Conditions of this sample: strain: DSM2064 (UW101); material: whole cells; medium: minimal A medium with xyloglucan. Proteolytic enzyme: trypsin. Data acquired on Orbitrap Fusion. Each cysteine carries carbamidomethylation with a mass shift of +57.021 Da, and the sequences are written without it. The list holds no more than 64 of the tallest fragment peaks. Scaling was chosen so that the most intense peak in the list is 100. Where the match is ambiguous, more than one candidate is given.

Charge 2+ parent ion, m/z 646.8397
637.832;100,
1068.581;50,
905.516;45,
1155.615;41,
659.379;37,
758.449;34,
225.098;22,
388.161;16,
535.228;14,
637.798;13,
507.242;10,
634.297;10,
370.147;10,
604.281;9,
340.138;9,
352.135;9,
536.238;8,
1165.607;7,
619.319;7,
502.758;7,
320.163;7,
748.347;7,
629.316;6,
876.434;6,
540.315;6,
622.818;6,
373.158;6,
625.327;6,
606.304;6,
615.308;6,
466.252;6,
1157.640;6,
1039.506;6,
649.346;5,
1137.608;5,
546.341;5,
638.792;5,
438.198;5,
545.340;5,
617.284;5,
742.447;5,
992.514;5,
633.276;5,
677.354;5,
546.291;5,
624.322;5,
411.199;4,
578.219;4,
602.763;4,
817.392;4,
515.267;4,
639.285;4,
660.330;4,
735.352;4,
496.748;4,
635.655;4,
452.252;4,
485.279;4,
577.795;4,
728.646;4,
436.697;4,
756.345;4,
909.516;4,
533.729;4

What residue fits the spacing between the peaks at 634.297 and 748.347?
The gap equals 114.050 and corresponds to asparagine (N), which has a residue mass of 114.043.

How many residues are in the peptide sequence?
The peptide has 11 residues.

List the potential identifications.
1. HSYFVNSGILR	0.99

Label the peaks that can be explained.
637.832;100 [p-H2O++],
1068.581;50 [y9],
905.516;45 [y8],
1155.615;41 [y10],
659.379;37 [y6],
758.449;34 [y7],
225.098;22 [b2],
388.161;16 [b3],
535.228;14 [b4],
637.798;13 [n/a],
507.242;10 [n/a],
634.297;10 [b5],
370.147;10 [b3-H2O],
604.281;9 [n/a],
340.138;9 [n/a],
352.135;9 [n/a],
536.238;8 [n/a],
1165.607;7 [n/a],
619.319;7 [n/a],
502.758;7 [n/a],
320.163;7 [n/a],
748.347;7 [b6],
629.316;6 [n/a],
876.434;6 [n/a],
540.315;6 [n/a],
622.818;6 [n/a],
373.158;6 [n/a],
625.327;6 [n/a],
606.304;6 [a5],
615.308;6 [n/a],
466.252;6 [n/a],
1157.640;6 [n/a],
1039.506;6 [n/a],
649.346;5 [n/a],
1137.608;5 [y10-H2O],
546.341;5 [n/a],
638.792;5 [n/a],
438.198;5 [n/a],
545.340;5 [y5],
617.284;5 [n/a],
742.447;5 [n/a],
992.514;5 [n/a],
633.276;5 [n/a],
677.354;5 [n/a],
546.291;5 [n/a],
624.322;5 [n/a],
411.199;4 [n/a],
578.219;4 [n/a],
602.763;4 [n/a],
817.392;4 [n/a],
515.267;4 [n/a],
639.285;4 [n/a],
660.330;4 [n/a],
735.352;4 [n/a],
496.748;4 [n/a],
635.655;4 [n/a],
452.252;4 [n/a],
485.279;4 [n/a],
577.795;4 [n/a],
728.646;4 [n/a],
436.697;4 [n/a],
756.345;4 [n/a],
909.516;4 [n/a],
533.729;4 [n/a]

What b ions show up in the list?
b2, b3, b4, b5 and b6.